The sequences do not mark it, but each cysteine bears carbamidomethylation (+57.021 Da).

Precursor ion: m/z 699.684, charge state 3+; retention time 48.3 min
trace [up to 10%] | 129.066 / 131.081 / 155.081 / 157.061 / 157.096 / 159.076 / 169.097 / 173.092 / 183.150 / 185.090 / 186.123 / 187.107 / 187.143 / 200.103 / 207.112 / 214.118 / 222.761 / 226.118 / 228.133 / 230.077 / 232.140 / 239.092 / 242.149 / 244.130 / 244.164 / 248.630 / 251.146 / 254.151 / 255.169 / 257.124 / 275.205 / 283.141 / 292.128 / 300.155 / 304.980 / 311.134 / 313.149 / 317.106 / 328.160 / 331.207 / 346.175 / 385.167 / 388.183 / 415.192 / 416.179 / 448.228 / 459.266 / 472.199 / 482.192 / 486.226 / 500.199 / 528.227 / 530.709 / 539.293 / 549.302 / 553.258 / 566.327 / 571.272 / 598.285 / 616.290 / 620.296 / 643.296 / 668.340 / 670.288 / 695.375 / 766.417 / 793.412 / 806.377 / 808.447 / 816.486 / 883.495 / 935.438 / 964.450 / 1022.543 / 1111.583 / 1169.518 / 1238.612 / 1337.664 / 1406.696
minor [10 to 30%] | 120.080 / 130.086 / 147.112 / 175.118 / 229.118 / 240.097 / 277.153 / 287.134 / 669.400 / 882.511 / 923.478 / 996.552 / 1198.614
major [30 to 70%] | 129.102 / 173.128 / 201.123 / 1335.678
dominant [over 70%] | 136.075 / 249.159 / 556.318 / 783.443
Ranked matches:
1. YISAQQAPSEVDLEQYKK (0.99)
Molecular formula: C93H145N23O32; Intensity explained: 33%; Bonds covered: 11 of 17; Protein match: Sec1 family domain-containing protein 1 (Scfd1, Q8BRF7); Location: 458-475; Species: Mus musculus; Neutral mass: 2096.030 Da; Stretches of unproven order: Y1-I2, S3-Q6, S9-E10, Q15-Y16
Annotation: 129.102 -> y1-H2O, 130.086 -> y1-NH3, 136.075 -> Imm-Y, 147.112 -> y1, 249.159 -> a2, 275.205 -> y2, 277.153 -> b2, 287.134 -> int(SAQ), 328.160 -> int(AQQ), 346.175 -> b3-H2O, 385.167 -> int(APSE), 415.192 -> int(SAQQ), 528.227 -> int(PSEVD), 549.302 -> y4-NH3, 566.327 -> y4, 668.340 -> y11++, 695.375 -> y5, 808.447 -> y6, 923.478 -> y7, 1022.543 -> y8, 1238.612 -> y10, 1335.678 -> y11, 1406.696 -> y12

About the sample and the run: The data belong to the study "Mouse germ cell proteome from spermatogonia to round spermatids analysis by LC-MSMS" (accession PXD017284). Species of origin: Mus musculus. Recorded for this sample: material: male germ cells; fraction: fraction 2. The digest was prepared with trypsin. Fragmentation by HCD; spectra measured on Q Exactive HF.